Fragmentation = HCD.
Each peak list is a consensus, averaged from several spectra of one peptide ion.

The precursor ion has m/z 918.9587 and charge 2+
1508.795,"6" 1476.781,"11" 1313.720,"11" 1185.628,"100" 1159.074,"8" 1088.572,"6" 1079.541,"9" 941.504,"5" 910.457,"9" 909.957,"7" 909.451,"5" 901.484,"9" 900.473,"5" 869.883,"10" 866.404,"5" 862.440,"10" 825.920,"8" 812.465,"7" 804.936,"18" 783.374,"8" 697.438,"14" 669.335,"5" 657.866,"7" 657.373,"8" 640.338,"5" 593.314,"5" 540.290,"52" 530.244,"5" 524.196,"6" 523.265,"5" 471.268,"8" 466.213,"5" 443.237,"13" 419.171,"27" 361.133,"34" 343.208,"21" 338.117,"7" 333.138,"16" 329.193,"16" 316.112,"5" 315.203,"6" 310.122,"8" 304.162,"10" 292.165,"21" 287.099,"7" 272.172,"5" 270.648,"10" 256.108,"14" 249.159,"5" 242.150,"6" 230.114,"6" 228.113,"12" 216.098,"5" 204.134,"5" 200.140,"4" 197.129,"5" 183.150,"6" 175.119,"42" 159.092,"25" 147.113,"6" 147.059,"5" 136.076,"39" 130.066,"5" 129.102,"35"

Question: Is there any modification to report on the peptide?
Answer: Yes, the peptide is modified: propionamide on C2.

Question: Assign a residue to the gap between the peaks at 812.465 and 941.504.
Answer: The spacing comes out at 129.039. That corresponds to glutamate (E), residue mass 129.043.

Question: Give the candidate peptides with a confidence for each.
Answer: WC(pam)YKPFEDLIQPAR
Chance of being right: 99%

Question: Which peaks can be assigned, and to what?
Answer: 1185.63: y10, 175.12: y1, 136.08: imm. Y, 361.13: b2, 159.09: imm. W, 343.21: y3, 292.17: internal-YK, 333.14: a2, 697.44: y6, 1476.78: y12, 1313.72: y11, 910.46: prec-H2O^2 isotope, 825.92: y13^2, 310.12: internal-C(pam)Y-CO, 471.27: y4, 338.12: internal-C(pam)Y, 909.96: prec-H2O^2, 812.47: y7, 1088.57: y9, 524.20: b3, 242.15: internal-IQ, 593.31: y10^2, 466.21: internal-C(pam)YK, 941.50: y8

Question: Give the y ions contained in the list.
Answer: y1, y3, y4, y6, y7, y8, y9, y10, y11, y12 and y13.

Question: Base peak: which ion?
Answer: m/z 1185.628, ion y10, the last 10 residues (PFEDLIQPAR), charge 1+.